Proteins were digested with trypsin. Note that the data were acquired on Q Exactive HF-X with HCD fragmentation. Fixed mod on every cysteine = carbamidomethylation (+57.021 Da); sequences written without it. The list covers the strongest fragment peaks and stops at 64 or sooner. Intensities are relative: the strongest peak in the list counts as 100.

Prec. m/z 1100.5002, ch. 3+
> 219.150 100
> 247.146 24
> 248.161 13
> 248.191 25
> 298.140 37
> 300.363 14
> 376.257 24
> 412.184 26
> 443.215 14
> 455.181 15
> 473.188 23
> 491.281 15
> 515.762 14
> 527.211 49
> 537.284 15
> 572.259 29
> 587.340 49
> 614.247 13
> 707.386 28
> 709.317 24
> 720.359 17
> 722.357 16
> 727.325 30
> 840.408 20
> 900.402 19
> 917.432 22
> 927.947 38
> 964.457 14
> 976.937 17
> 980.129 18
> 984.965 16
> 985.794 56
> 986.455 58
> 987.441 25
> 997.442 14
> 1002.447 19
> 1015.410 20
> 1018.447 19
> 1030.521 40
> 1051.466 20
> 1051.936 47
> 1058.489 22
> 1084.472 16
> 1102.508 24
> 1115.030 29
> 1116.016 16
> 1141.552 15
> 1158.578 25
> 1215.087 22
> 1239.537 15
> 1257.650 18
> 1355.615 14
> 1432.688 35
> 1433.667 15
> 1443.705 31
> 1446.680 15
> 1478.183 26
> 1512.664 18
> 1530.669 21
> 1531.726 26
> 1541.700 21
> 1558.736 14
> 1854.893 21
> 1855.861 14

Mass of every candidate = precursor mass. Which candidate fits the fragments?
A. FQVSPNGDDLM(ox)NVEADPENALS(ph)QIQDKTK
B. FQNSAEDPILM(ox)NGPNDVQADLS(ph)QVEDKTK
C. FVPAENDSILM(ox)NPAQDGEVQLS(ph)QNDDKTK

It is C, FVPAENDSILM(ox)NPAQDGEVQLS(ph)QNDDKTK.

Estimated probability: 99%
Identified fragments: 219.150 is a2 | 247.146 is b2 | 248.161 is y2 | 298.140 is int(PAE) | 376.257 is y3 | 412.184 is int(PAEN) | 491.281 is y4 | 515.762 is y9-H3PO4^2 | 527.211 is int(PAEND) | 614.247 is int(PAENDS) | 720.359 is y6 | 722.357 is y13-H3PO4^2 | 917.432 is y8-H3PO4 | 927.947 is y17-H3PO4^2 | 976.937 is y17^2 | 984.965 is y18-H3PO4^2 | 1015.410 is y8 | 1030.521 is y9-H3PO4 | 1058.489 is y19-H3PO4^2 | 1115.030 is y20-H3PO4^2 | 1158.578 is y10-H3PO4 | 1215.087 is y22-H3PO4^2 | 1239.537 is y10-NH3 | 1257.650 is y11-H3PO4 | 1355.615 is y11 | 1443.705 is y13-H3PO4 | 1478.183 is y27-H3PO4^2 | 1541.700 is y13 | 1558.736 is y14-H3PO4 | 1854.893 is y17-H3PO4